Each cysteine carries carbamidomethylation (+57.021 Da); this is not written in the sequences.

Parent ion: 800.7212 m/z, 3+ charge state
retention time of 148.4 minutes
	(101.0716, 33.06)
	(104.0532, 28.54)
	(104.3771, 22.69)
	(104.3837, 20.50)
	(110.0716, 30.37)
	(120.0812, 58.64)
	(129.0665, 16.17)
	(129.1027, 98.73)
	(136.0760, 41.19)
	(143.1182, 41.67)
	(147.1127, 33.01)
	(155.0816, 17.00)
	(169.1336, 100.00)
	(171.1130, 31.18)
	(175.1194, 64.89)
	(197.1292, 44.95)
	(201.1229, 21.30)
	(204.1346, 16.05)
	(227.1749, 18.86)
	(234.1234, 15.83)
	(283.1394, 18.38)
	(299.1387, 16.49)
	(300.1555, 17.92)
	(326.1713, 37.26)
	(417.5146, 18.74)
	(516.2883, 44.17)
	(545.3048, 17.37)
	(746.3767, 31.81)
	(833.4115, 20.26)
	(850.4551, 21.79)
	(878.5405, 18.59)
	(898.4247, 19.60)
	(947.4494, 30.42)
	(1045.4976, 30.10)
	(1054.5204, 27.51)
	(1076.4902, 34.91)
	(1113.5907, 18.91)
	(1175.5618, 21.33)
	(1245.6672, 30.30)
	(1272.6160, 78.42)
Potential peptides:
1. AVEAGQADVGMVPVENSTEGAVNR (0.90)
Formula: C98H162N30O38S
Theoretical neutral mass: 2399.1387 Da
Intensity explained: 41%
Bonds covered: 11 of 23
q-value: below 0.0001
Protein match: Bifunctional chorismate mutase/prephenate dehydratase (pheA, A0ABR4R9I7)
Protein's organism: Bordetella bronchiseptica
Peaks accounted for: imm. Q (101.0716); imm. M (104.0532); a(2) (143.1182); b(2) (171.1130); y(1) (175.1194); b(3) (300.1555); int. PVE (326.1713); y(5) (516.2883); y(7) (746.3767); y(8) (833.4115); b(10) (898.4247); y(9) (947.4494); y(10) (1076.4902); y(11) (1175.5618); y(12) (1272.6160)

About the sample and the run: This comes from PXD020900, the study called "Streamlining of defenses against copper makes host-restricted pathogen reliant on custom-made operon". Sample: Bordetella bronchiseptica. Proteolysis was carried out with trypsin. The data come from Q Exactive.